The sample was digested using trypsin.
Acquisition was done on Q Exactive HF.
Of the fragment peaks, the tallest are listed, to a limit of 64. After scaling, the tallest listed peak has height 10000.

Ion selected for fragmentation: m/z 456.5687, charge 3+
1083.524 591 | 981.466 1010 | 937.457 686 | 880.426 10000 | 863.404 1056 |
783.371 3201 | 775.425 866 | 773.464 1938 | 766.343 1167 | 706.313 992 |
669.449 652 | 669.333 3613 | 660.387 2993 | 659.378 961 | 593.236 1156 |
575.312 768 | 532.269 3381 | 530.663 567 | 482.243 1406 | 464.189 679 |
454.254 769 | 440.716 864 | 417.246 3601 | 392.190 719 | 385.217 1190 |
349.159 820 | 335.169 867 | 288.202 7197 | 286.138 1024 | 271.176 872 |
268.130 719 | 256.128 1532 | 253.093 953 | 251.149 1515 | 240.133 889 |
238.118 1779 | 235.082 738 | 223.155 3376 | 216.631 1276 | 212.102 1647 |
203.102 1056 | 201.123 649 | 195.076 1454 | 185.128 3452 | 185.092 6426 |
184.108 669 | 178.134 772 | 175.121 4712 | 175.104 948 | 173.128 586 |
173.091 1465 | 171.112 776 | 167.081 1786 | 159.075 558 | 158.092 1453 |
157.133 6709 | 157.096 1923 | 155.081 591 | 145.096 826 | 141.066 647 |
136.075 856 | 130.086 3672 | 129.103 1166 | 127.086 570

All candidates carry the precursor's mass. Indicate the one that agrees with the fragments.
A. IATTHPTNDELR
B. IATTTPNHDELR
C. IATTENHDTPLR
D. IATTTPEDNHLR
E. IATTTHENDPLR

Answer: B

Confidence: 99%
Peak annotations:
  145.096 AT-CO internal
  155.081 AT-H2O internal
  157.133 a(2)
  158.092 y(1)-NH3
  173.091 AT internal
  175.121 y(1)
  184.108 PN-CO internal
  185.092 TT-H2O internal
  185.128 b(2)
  203.102 TT internal
  212.102 PN internal
  253.093 HD internal
  271.176 y(2)-NH3
  288.202 y(2)
  335.169 y(5)^2
  349.159 PNH internal
  392.190 y(6)^2
  417.246 y(3)
  440.716 y(7)^2
  464.189 PNHD internal
  532.269 y(4)
  669.333 y(5)
  706.313 PNHDEL internal
  766.343 y(6)-NH3
  783.371 y(6)
  863.404 y(7)-NH3
  880.426 y(7)
  981.466 y(8)